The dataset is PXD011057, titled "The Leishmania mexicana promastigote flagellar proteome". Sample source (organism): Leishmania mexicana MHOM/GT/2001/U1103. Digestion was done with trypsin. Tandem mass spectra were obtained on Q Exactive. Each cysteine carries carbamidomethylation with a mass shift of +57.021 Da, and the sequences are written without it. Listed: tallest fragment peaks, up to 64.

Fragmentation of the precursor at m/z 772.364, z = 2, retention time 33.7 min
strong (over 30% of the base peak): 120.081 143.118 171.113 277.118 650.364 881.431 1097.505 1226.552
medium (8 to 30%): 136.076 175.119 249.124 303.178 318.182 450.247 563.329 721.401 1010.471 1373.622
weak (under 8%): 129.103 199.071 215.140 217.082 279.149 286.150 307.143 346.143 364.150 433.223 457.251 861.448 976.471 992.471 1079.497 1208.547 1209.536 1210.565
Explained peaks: 120.08 (imm(F)), 143.12 (a2), 171.11 (b2), 175.12 (y1), 199.07 (int(ES-H2O)), 217.08 (int(ES)), 249.12 (int(FE-CO)), 277.12 (int(FE)), 286.15 (y2-NH3), 303.18 (y2), 318.18 (b3), 346.14 (int(FES-H2O)), 364.15 (int(FES)), 433.22 (y3-NH3), 450.25 (y3), 563.33 (y4), 650.36 (y5), 721.40 (y6), 881.43 (y7), 992.47 (y8-H2O), 1010.47 (y8), 1079.50 (y9-H2O), 1097.51 (y9), 1208.55 (y10-H2O), 1226.55 (y10), 1373.62 (y11)
Possible identities:
1. AVFESECASLFQR (very high)
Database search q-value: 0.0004 | Species: Leishmania mexicana | Order not shown by the fragments: A1-V2